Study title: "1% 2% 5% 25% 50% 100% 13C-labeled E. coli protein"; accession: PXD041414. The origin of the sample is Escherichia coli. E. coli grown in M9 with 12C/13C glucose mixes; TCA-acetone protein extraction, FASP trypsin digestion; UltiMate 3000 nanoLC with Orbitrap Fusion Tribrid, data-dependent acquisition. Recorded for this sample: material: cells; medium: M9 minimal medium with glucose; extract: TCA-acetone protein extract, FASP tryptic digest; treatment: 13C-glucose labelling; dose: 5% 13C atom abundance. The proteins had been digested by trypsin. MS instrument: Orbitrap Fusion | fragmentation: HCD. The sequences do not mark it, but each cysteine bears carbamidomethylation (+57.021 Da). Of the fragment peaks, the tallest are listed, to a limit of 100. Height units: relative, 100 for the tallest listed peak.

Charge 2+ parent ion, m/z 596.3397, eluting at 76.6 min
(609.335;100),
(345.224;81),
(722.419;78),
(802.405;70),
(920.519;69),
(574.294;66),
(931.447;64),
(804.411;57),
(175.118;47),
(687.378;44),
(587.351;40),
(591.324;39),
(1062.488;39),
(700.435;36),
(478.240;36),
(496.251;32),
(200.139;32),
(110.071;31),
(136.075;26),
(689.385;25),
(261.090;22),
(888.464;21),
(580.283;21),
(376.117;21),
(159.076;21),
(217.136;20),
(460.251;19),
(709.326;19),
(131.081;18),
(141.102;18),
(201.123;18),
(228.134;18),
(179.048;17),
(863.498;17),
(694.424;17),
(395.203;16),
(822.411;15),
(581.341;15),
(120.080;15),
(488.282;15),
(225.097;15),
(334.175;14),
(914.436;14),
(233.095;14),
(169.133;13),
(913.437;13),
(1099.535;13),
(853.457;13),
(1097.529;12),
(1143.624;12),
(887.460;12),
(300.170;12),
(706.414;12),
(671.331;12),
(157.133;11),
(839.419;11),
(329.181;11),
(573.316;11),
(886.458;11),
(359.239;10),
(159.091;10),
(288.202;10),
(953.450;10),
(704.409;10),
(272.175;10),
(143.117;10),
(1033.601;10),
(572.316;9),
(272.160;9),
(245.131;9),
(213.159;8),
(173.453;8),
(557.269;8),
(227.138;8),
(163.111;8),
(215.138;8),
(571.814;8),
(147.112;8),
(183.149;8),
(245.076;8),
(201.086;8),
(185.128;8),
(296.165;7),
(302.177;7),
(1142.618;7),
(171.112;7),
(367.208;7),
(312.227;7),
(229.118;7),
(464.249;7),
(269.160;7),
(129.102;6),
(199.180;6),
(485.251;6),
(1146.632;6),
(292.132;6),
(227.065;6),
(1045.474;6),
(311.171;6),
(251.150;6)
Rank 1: SAIGYIVEALR [high, 99%]
Modified residues: none
Formula: C54H90N14O16
Explained intensity: 19%
Bonds covered: 9 of 10
Peaks accounted for: y8 (920.519), y1 (175.118), y5 (587.351), y6 (700.435), imm. Y (136.075), b2 (159.076), a2 (131.081), y7 (863.498), y4 (488.282), b9-H2O+i (887.460), b4 (329.181), b9-H2O (886.458), y3 (359.239), y2 (288.202), y9 (1033.601), b3 (272.160), b4-H2O (311.171)